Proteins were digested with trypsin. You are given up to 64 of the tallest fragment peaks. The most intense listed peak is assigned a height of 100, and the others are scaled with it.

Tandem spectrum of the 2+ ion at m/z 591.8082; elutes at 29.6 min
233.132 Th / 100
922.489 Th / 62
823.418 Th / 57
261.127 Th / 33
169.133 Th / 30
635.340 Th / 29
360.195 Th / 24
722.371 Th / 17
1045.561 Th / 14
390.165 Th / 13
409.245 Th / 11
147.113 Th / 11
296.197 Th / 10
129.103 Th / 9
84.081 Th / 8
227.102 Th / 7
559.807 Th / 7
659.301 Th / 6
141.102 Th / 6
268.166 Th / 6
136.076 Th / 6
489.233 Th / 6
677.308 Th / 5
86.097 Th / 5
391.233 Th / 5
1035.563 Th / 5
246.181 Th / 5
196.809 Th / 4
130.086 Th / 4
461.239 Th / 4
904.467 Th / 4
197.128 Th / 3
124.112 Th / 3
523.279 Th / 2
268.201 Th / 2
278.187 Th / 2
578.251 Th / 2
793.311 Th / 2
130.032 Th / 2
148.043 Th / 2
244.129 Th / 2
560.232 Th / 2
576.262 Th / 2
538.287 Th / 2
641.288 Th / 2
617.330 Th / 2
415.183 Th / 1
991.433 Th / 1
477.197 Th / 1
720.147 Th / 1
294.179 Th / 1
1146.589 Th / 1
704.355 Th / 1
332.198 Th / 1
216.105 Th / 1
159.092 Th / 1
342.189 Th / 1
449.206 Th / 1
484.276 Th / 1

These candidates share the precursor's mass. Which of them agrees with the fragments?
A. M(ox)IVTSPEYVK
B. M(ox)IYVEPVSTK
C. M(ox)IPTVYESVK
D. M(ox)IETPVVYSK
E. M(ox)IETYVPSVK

(A)
Tally of matched b and y ions: 12 for A, 4 for B, 5 for C, 5 for D and 6 for E.

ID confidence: very strong, 99%
Explained peaks: 84.081 K-NH3 immonium, 86.097 L/I immonium, 129.103 y1-H2O, 130.086 y1-NH3, 136.076 Y immonium, 147.113 y1, 197.128 b2-CH4SO, 227.102 int(PE), 233.132 a2, 246.181 y2, 261.127 b2, 296.197 b3-CH4SO, 332.198 a3, 360.195 b3, 390.165 int(PEY), 391.233 y3-H2O, 409.245 y3, 415.183 int(TSPE), 461.239 b4, 477.197 int(SPEY), 484.276 b5-CH4SO, 489.233 int(PEYV), 538.287 y4, 559.807 p-CH4SO^2, 617.330 y5-H2O, 635.340 y5, 704.355 y6-H2O, 722.371 y6, 823.418 y7, 922.489 y8, 1035.563 y9